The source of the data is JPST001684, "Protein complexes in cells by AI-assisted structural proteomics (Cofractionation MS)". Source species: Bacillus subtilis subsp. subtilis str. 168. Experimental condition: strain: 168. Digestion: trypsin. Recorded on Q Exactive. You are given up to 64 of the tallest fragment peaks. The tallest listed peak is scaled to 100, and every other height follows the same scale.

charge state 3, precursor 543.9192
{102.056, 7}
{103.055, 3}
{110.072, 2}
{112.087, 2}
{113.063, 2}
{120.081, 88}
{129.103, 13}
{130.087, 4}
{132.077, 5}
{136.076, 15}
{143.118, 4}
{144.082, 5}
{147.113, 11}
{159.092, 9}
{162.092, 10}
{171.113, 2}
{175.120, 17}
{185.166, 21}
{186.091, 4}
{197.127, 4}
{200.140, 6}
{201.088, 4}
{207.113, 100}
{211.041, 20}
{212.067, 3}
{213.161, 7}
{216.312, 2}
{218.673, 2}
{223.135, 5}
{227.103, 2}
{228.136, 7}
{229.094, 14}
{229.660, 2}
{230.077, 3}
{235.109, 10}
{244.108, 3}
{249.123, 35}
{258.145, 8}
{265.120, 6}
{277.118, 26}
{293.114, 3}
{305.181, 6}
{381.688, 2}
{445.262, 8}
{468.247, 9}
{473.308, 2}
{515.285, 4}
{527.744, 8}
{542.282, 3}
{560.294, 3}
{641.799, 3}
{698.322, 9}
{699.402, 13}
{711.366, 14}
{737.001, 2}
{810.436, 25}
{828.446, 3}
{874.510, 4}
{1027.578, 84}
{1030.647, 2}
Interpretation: SFNNIYEMAN[+0.9840]NRR (0.55)
Precursor neutral mass: 1628.736 Da
Annotation:
{102.056, 7} <imm. E>
{103.055, 3} <?>
{110.072, 2} <?>
{112.087, 2} <imm. R-17>
{113.063, 2} <?>
{120.081, 88} <imm. F>
{129.103, 13} <?>
{130.087, 4} <?>
{132.077, 5} <?>
{136.076, 15} <imm. Y>
{143.118, 4} <?>
{144.082, 5} <?>
{147.113, 11} <?>
{159.092, 9} <?>
{162.092, 10} <?>
{171.113, 2} <?>
{175.120, 17} <y1>
{185.166, 21} <?>
{186.091, 4} <?>
{197.127, 4} <?>
{200.140, 6} <?>
{201.088, 4} <?>
{207.113, 100} <a2>
{211.041, 20} <?>
{212.067, 3} <?>
{213.161, 7} <?>
{216.312, 2} <?>
{218.673, 2} <?>
{223.135, 5} <y3^2+>
{227.103, 2} <?>
{228.136, 7} <?>
{229.094, 14} <?>
{229.660, 2} <?>
{230.077, 3} <?>
{235.109, 10} <b2>
{244.108, 3} <?>
{249.123, 35} <?>
{258.145, 8} <?>
{265.120, 6} <?>
{277.118, 26} <?>
{293.114, 3} <?>
{305.181, 6} <?>
{381.688, 2} <y6^2+>
{445.262, 8} <y3>
{468.247, 9} <?>
{473.308, 2} <?>
{515.285, 4} <?>
{527.744, 8} <y8^2+>
{542.282, 3} <y4-18>
{560.294, 3} <y4>
{641.799, 3} <?>
{698.322, 9} <y11^2+>
{699.402, 13} <?>
{711.366, 14} <?>
{737.001, 2} <?>
{810.436, 25} <?>
{828.446, 3} <?>
{874.510, 4} <?>
{1027.578, 84} <?>
{1030.647, 2} <?>